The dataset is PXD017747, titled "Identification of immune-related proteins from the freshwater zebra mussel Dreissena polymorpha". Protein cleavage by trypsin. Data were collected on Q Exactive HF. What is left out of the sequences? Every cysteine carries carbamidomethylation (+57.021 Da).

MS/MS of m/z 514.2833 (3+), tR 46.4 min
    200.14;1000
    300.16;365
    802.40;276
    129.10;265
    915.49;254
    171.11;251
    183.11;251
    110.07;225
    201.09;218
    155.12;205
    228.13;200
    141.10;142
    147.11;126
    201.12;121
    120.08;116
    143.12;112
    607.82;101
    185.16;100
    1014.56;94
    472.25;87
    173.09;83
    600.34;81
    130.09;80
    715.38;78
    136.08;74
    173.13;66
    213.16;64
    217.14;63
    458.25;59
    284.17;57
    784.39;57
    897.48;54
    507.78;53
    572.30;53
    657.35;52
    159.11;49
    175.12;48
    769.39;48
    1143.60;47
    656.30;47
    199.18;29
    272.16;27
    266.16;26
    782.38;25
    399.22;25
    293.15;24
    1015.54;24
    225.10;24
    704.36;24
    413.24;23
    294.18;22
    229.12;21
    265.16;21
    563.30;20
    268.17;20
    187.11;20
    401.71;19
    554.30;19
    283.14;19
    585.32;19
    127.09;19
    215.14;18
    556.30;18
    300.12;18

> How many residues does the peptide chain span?
It has 14 residues.

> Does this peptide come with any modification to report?
No modification to report.

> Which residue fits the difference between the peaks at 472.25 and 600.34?
Gap: 128.09 | Match: lysine (K) | Residue mass: 128.09

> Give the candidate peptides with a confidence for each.
NIVAEVLSDKTSHK (0.99)

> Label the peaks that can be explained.
200.14 [a2+]; 300.16 [internal VAE]; 802.40 [y7+]; 129.10 [y1-H2O+]; 915.49 [y8+]; 171.11 [internal VA]; 183.11 [internal LS-H2O]; 110.07 [imm. H]; 201.09 [internal AE]; 228.13 [b2+]; 147.11 [y1+]; 201.12 [internal LS]; 143.12 [internal VA-CO]; 607.82 [y11++]; 185.16 [internal IV-CO]; 1014.56 [y9+]; 472.25 [y4+]; 173.09 [internal AE-CO]; 600.34 [y5+]; 130.09 [y1-NH3+]; 715.38 [y6+]; 173.13 [internal LS-CO]; 213.16 [internal IV]; 458.25 [y8++]; 284.17 [y2+]; 784.39 [y7-H2O+]; 897.48 [y8-H2O+]; 507.78 [y9++]; 572.30 [y10++]; 657.35 [y12++]; 1143.60 [y10+]; 266.16 [y2-H2O+]; 399.22 [internal VAEV]; 225.10 [internal SH]; 413.24 [internal IVAE]; 229.12 [internal EV]; 563.30 [y10-H2O++]; 401.71 [y7++]

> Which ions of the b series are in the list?
b2.

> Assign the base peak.
m/z 200.14 is labelled a2+, which refers to the first 2 residues (NI), charge 1+, minus CO.

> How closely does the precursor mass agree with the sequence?
Computed m/z 514.2825, giving +1.6 ppm error.

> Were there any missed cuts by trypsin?
Missed cleavage count: 1; located after K10.